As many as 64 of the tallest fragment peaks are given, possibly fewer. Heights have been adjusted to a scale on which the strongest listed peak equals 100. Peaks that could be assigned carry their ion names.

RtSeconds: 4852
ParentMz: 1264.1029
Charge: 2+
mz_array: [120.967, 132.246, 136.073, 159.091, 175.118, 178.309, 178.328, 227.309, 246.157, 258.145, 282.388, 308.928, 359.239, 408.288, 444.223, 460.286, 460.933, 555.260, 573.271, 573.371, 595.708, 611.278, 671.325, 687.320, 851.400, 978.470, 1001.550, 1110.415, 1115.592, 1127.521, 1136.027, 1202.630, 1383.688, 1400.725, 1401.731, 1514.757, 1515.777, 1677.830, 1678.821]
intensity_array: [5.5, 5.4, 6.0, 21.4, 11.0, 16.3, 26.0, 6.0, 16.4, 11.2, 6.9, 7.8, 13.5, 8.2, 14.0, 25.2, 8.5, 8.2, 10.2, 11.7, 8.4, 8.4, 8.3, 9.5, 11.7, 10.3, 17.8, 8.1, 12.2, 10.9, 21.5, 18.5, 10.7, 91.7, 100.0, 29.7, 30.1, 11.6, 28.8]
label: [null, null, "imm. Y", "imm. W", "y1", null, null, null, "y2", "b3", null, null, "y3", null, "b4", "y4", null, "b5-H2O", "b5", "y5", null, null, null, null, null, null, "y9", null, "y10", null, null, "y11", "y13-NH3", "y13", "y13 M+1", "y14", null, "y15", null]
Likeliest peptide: SAVWEGGYYNPTSNGGQWLTLAR
Match confidence: 0.99
Molecular formula: C114H163N31O35 | Mass error: -0.6 ppm | Matched intensity: 64% | Source protein: Secreted protein (FGENESH: predicted gene_12.140, A0A0K3CKC5) | Protein positions: 31-53

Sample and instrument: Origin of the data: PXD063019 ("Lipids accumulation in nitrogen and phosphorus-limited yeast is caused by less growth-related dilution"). The study covers Yarrowia lipolytica and Rhodotorula toruloides. Conditions of this sample: strain: IFO0880; material: cells; method: label-free data-dependent acquisition, Orbitrap Fusion Lumos. Proteins were proteolysed with trypsin. Fragmentation used: HCD.